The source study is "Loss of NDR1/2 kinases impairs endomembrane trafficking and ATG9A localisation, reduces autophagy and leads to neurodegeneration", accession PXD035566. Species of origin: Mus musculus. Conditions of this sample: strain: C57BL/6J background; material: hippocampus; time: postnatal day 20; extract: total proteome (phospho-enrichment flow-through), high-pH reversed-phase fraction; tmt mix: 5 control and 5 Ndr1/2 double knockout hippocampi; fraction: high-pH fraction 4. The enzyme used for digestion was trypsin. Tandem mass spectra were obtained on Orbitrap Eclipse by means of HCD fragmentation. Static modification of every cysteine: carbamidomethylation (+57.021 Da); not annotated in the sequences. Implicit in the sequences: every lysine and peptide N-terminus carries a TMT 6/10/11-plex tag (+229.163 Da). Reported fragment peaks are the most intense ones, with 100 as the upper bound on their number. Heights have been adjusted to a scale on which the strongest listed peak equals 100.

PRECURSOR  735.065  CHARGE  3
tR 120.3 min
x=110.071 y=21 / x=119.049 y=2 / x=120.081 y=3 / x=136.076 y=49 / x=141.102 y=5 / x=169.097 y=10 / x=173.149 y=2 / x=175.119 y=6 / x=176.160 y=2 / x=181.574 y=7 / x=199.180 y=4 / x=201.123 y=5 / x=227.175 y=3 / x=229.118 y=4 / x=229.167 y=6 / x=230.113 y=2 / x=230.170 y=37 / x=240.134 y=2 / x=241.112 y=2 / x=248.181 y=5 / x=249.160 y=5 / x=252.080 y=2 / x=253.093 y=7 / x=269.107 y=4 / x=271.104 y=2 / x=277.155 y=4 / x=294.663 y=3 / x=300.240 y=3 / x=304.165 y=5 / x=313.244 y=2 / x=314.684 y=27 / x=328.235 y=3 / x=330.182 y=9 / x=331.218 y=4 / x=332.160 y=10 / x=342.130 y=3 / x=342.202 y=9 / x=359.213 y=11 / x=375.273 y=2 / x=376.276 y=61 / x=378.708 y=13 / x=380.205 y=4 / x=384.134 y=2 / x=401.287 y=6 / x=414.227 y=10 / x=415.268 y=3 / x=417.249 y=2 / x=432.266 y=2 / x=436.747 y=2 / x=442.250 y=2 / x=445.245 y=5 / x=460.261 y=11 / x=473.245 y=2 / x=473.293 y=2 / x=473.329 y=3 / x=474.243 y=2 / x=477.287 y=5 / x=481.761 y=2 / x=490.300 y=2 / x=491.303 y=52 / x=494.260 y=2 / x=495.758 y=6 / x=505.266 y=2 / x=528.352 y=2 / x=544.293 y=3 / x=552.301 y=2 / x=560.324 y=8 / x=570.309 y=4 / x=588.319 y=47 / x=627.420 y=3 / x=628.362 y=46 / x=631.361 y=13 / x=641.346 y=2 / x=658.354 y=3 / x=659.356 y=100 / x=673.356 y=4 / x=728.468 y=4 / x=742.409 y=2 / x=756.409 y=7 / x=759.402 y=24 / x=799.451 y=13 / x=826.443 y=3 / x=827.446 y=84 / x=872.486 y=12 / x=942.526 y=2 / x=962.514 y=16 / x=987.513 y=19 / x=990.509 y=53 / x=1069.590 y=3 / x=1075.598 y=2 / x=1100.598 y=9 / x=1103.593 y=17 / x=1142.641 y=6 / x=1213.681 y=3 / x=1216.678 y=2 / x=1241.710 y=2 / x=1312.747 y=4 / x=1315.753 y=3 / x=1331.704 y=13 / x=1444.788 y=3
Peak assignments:
y1	376.276
y2	491.303
y3	628.362
y3++	314.684
y4	759.402
y4++	380.205
y5	872.486
y5++	436.747
y6	987.513
y6++	494.260
y7	1100.598
y8	1213.681
b1	359.213
b2	460.261
b3	588.319
b4	659.356
b5	756.409
b6	827.446
b7	990.509
b8	1103.593
b9	1216.678
b10	1331.704
b11	1444.788
y2-H2O	473.293
b2-H2O	442.250
b3-H2O	570.309
b4-H2O	641.346
a1	331.218
a2	432.266
a3	560.324
a4	631.361
a6	799.451
a7	962.514
a8	1075.598
int. AP-CO	141.102
int. AP	169.097
int. LI-CO	199.180
int. ID-CO	201.123
int. LI	227.175
int. ID	229.118
int. TQ	230.113
int. APA	240.134
int. MH-CO	241.112
int. YL-CO	249.160
int. HD	253.093
int. MH	269.107
int. YL	277.155
int. PAY	332.160
int. LID	342.202
int. MHD	384.134
int. PAYL	445.245
int. IDLM	473.245
int. YLID	505.266
int. PAYLID	673.356
Imm-H	110.071
Imm-Y	136.076
cleaved tag	230.170
Peptide call: ETQAPAYLIDLMHDK (0.99)
Modified residues: only the fixed ones; Chemical formula: C93[13C]8H161N21[15N]2O29S; Calculated mass: 2202.1760 Da; Share of listed intensity explained: 84%; Bonds covered: 14 of 14; Protein match: Kinesin-associated protein 3 (Kifap3, P70188); Taxon: Mus musculus; Observed mass: 2202.173 Da
Likely co-fragmented peptide: VSIVTPEDILR (2+), giving y1 175.119, y3 401.287, y6 742.409, y8 942.526, y10 1142.641